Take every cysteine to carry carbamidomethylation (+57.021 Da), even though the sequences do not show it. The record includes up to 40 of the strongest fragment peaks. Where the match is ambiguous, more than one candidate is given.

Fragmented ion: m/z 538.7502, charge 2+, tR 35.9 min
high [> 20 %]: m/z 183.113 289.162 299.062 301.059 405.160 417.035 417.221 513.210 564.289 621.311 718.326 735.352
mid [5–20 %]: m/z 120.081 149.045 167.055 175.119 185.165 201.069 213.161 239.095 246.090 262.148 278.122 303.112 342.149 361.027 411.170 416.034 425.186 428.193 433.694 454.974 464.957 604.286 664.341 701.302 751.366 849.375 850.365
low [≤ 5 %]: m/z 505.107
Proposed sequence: (pyro)-QVMNGFQNR
ID confidence: firm, 99%
Elemental formula: C45H69N15O14S; Intensity explained: 60%; Bond coverage: 6 of 8; Protein: Procathepsin L (CTSL, P07711); Position in protein: 90-98; Species: Homo sapiens; Precursor neutral mass: 1075.486 Da; Residues whose order the peaks leave open: Q1-M3
Fragment ions: y5 621.311; y6 735.352; y3 417.221; y6-NH3 718.326; y2 289.162; a2 183.113; b5 513.210; y4 564.289; b3 342.149; y1 175.119; y7-NH3 849.375; int MN 246.090; y7-NH3++ 425.186; int MNG 303.112; Imm-F 120.081; y5-NH3 604.286

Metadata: Source organism: Homo sapiens. The enzyme used for digestion was trypsin. Precursor fragmentation: HCD.